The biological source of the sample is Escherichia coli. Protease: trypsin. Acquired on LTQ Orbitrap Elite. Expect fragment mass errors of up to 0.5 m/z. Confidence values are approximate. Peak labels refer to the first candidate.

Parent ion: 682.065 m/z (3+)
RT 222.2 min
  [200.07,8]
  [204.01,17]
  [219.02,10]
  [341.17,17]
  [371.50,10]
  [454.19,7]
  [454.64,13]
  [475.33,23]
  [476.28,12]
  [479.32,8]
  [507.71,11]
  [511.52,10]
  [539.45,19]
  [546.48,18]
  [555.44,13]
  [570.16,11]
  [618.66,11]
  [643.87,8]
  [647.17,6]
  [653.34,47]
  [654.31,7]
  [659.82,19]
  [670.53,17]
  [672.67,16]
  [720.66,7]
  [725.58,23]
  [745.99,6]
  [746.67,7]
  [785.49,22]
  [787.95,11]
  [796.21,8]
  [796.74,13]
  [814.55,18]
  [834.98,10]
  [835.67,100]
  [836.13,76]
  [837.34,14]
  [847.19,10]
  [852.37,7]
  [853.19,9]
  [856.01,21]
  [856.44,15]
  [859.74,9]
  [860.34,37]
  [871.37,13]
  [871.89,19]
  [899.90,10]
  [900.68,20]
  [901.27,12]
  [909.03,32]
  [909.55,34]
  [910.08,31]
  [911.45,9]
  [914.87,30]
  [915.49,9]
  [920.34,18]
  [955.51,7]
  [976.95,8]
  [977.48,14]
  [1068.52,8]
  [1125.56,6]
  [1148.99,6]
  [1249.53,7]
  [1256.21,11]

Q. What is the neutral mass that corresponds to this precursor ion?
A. 2043.173 Da, the result of (m/z minus 1.00728) times 3.

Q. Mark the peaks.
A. 204.01 is y2 +GK | 475.33 is y5 +TGL | 546.48 is y6 +A | 796.21 is y17²⁺ | 852.37 is y18²⁺ +I | 909.03 is y19²⁺ +L | 341.17 is b3 +NIL | 454.19 is b4 +I | 555.44 is b5 +T | 955.51 is b10 | 1068.52 is b11 +I | 1125.56 is b12 +G | 785.49 is b16²⁺ | 835.67 is b17²⁺ +T | 200.07 is a2

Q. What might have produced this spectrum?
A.
1. NILITGSAQGIGFLLATGLGK, very strong